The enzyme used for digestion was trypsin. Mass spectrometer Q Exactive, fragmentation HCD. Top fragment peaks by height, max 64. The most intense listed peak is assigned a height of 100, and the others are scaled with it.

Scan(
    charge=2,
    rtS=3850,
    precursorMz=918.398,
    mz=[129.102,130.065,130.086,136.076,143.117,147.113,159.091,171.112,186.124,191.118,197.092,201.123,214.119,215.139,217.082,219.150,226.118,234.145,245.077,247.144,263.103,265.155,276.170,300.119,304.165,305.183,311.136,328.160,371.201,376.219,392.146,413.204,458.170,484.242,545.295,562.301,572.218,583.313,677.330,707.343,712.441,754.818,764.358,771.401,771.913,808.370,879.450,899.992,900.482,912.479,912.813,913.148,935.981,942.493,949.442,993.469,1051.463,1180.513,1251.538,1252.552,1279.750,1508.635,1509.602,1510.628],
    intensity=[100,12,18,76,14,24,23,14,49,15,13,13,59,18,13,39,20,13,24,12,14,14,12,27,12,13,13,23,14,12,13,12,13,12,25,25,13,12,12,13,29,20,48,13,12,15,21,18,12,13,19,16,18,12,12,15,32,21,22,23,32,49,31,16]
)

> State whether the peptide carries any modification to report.
Yes. Present: carbamidomethylation on C5.

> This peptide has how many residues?
16 residues.

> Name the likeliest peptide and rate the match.
NVNPC(cam)AEGWMDWAASK
Confidence in the match: secure, 99%

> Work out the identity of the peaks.
129.102 = y(1)-H2O, 130.086 = y(1)-NH3, 147.113 = y(1), 159.091 = imm(W), 186.124 = a(2), 197.092 = b(2)-NH3, 214.119 = b(2), 234.145 = y(2), 305.183 = y(3), 311.136 = b(3)-NH3, 328.160 = b(3), 376.219 = y(4), 458.170 = internal PC(cam)AE, 562.301 = y(5), 677.330 = y(6), 754.818 = y(13)^2, 808.370 = y(7), 1051.463 = y(9), 1180.513 = y(10), 1251.538 = y(11), 1252.552 = y(11) iso1, 1508.635 = y(13)

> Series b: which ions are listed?
b2 and b3.

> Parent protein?
Protein NDRG1 (NDRG1, Q92597), residues 164 to 179.

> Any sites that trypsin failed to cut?
Count: 0.